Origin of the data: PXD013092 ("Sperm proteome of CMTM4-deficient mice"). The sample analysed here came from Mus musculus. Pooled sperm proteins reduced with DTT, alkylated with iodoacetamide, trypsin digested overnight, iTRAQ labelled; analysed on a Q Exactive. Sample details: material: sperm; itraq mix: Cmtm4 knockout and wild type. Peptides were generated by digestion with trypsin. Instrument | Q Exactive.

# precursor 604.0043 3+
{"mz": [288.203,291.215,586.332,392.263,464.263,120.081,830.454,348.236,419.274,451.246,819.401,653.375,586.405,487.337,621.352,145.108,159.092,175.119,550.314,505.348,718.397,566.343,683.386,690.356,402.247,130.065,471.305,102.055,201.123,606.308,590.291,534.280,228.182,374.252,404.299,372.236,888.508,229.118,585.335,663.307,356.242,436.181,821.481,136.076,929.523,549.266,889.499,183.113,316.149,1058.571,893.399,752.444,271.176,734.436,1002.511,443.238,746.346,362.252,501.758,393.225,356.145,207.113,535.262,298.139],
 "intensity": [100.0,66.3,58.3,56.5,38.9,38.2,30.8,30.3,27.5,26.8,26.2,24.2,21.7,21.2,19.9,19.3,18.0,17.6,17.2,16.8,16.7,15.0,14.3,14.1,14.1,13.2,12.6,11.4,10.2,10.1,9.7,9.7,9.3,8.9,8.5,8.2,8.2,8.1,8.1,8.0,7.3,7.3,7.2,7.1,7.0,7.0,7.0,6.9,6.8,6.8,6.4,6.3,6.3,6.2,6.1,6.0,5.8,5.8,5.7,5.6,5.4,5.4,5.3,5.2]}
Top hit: (itraq4)-NLVDPFVEVSFAGK(itraq4)
Conf.: 0.99
Competing matches: none close
Mods: an iTRAQ 4-plex tag on the N-terminus and an iTRAQ 4-plex tag on K14
Calculated mass: 1808.9916 Da
Precursor mass error: -0.3 ppm
Share of listed intensity explained: 39%
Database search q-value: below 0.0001
Residues the ladder does not order: N1-L2
Annotated peaks: 291.215 is y1 | 348.236 is y2 | 419.274 is y3 | 566.343 is y4 | 653.375 is y5 | 752.444 is y6 | 372.236 is b2 | 471.305 is b3 | 586.332 is b4 | 683.386 is b5 | 830.454 is b6 | 929.523 is b7 | 1058.571 is b8 | 402.247 is y3-NH3 | 734.436 is y6-H2O | 298.139 is internal-EVS-H2O | 316.149 is internal-EVS | 102.055 is immonium E | 120.081 is immonium F | 145.108 is tag ion